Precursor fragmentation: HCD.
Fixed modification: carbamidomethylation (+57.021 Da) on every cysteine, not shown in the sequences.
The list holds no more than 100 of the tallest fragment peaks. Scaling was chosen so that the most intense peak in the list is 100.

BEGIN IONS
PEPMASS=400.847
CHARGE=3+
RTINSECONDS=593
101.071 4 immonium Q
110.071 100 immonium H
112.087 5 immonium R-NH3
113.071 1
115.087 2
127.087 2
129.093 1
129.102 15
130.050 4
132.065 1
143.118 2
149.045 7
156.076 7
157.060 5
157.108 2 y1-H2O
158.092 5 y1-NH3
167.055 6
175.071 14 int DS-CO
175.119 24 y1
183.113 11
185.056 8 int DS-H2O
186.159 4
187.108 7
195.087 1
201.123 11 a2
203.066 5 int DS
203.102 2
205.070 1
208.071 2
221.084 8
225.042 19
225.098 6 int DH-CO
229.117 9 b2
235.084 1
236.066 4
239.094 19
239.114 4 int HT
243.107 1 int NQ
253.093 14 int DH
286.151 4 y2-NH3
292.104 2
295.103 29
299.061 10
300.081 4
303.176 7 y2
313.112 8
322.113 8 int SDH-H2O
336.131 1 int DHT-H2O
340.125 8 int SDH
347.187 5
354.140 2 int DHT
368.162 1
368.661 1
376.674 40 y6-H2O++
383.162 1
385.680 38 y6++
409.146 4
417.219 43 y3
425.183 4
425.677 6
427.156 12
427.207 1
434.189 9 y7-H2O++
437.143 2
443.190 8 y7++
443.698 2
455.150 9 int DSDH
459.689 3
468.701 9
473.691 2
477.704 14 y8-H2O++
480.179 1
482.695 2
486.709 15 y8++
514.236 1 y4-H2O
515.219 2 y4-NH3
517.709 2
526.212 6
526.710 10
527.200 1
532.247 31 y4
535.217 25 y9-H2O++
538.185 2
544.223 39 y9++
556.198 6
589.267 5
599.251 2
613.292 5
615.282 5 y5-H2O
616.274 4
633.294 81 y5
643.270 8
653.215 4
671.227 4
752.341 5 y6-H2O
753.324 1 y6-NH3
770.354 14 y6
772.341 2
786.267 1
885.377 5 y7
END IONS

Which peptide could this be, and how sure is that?
IDSDHTDNQR
Estimated confidence: confident, 99%

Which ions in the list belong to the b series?
b2.

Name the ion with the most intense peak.
The peak at m/z 110.071 is immonium H: the immonium ion of histidine.